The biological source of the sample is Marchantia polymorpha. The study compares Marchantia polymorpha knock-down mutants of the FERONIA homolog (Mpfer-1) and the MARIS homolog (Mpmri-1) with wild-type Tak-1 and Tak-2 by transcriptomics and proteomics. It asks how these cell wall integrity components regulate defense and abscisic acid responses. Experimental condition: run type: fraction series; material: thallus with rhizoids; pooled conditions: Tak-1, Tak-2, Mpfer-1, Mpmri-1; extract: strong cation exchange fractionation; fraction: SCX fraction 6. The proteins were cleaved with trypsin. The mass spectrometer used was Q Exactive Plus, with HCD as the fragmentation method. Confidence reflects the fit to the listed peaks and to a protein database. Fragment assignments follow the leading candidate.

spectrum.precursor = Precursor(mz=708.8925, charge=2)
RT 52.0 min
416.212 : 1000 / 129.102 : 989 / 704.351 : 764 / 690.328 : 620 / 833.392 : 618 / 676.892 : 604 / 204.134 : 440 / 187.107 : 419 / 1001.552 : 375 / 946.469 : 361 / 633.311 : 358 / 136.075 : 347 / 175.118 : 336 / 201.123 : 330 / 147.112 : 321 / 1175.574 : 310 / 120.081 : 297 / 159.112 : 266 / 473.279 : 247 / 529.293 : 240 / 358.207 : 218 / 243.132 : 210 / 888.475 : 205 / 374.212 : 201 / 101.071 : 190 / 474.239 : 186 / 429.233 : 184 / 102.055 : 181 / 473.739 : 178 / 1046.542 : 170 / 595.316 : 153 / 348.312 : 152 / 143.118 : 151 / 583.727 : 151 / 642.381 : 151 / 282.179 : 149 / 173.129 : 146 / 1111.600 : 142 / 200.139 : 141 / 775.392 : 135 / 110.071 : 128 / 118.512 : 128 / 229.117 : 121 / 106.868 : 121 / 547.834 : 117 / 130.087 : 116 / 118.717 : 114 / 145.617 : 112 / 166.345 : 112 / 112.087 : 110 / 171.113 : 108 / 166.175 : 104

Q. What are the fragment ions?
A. 147.112 y1, 204.134 y2, 416.212 y4, 642.381 y6, 1046.542 y10, 1175.574 y11, 529.293 b5, 775.392 b7, 888.475 b8, 1001.552 b9, 129.102 y1-H2O, 130.087 y1-NH3, 187.107 y2-NH3, 102.055 imm. E

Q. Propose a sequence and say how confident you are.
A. KIETGM(+15.99)VILPDGK
Reliability: almost certain, 99%
Other candidates: none close